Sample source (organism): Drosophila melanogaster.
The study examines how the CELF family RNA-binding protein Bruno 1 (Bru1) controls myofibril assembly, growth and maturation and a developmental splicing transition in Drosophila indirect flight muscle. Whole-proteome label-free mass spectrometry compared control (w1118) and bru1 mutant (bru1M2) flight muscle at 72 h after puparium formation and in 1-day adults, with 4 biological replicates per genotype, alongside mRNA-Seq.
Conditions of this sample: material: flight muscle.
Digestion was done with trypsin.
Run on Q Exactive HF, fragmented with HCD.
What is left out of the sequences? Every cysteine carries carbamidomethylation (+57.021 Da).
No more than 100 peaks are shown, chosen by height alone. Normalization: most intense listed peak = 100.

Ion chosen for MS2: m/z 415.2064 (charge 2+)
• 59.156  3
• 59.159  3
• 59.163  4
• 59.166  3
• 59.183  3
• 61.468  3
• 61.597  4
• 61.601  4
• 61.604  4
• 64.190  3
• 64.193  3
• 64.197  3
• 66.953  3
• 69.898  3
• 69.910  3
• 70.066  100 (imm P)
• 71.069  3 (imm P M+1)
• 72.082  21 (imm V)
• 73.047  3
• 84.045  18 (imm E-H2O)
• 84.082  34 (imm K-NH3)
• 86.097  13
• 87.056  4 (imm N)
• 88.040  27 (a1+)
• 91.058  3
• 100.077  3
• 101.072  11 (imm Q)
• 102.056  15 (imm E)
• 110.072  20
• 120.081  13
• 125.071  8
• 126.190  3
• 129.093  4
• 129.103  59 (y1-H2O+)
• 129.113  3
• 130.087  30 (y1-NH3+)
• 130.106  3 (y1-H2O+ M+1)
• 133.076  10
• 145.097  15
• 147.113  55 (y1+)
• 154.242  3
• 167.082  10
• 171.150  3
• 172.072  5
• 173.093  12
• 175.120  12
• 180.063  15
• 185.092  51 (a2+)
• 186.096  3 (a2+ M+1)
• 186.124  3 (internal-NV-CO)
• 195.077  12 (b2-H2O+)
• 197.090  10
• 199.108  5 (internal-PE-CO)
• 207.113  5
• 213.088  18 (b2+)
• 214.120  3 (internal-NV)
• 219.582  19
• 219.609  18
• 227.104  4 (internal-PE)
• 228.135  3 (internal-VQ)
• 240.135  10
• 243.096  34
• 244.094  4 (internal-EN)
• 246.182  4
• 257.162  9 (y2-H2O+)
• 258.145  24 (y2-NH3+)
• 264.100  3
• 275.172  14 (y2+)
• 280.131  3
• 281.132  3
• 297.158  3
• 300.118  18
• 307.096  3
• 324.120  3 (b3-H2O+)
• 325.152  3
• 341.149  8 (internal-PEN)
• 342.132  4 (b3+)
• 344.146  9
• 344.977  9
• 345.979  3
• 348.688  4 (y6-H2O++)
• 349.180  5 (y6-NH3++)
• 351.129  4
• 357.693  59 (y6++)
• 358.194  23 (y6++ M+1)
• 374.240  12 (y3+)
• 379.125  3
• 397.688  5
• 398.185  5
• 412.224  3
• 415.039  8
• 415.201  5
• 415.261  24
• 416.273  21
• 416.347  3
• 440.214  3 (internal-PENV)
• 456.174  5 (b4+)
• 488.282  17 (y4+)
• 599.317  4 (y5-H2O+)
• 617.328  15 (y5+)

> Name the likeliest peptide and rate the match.
- DPENVQK [high]

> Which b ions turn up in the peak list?
b2, b3 and b4.

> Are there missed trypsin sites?
Missed sites: 0.